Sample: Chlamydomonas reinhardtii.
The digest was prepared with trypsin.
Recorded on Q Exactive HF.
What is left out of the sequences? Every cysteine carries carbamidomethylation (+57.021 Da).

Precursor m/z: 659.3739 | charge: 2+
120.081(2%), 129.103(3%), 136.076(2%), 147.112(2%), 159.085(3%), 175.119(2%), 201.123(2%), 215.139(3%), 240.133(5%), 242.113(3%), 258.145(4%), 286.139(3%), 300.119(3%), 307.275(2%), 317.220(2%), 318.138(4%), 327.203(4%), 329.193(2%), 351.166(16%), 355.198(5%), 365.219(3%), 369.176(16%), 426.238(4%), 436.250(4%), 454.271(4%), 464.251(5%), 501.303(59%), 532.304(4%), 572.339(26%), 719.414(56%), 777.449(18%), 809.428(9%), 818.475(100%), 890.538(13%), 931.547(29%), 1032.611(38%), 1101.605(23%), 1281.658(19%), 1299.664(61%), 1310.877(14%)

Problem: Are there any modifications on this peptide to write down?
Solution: Nope.

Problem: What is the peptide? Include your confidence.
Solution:
1. EGVTIVFAPSGIK [99%]

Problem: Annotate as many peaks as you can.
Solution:
y1: 147.112
y3: 317.220
y5: 501.303
y6: 572.339
y7: 719.414
y8: 818.475
y9: 931.547
y10: 1032.611
b3: 286.139
y1-H2O: 129.103
b4-H2O: 369.176
a3: 258.145
int. VT: 201.123
int. TI: 215.139
int. PSG: 242.113
int. PSGI: 355.198
immonium F: 120.081

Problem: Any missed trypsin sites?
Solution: None.